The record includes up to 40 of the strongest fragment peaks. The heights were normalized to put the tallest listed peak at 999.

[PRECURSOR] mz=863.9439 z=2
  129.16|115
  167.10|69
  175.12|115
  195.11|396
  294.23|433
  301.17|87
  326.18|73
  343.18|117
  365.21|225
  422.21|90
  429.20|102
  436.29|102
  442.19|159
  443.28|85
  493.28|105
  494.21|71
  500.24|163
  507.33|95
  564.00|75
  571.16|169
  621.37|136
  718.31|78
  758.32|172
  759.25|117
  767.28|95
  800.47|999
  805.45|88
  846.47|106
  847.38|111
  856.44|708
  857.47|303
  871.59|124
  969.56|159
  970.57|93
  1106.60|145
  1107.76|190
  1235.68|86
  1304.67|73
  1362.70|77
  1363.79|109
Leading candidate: GHVAGAQHIPMGEVPAR
Match confidence: 99%
Alternative assignments: none in contention
Mods: none
Calculated monoisotopic mass: 1725.8733 Da
Explained intensity: 57%
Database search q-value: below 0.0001
Source protein: Rhodanese-like domain protein (MSMEG_6425, A0R650)
Protein's organism: Mycolicibacterium smegmatis
Precursor neutral mass: 1725.873 Da
Order not shown by the fragments: G1-H2, P10-E13, P15-A16
Annotated peaks:
167.10	a2
175.12	y1
195.11	b2
294.23	b3
326.18	y3-NH3
343.18	y3
365.21	b4
422.21	b5
429.20	y8++
436.29	b9++
442.19	y4
493.28	b6
621.37	b7
758.32	b8
856.44	y8
857.47	y8 isotope
871.59	b9
969.56	y9
970.57	y9 isotope
1106.60	y10
1362.70	y13

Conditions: The sample originates from Mycolicibacterium smegmatis. Sample details: material: whole cells; medium: Middlebrook 7H9; time: mid-exponential phase (OD600 0.8); genotype: wild type. Proteins were cut into peptides with trypsin. Data were collected on Orbitrap Fusion. Fragment masses are of low resolution, good to about 0.5 m/z.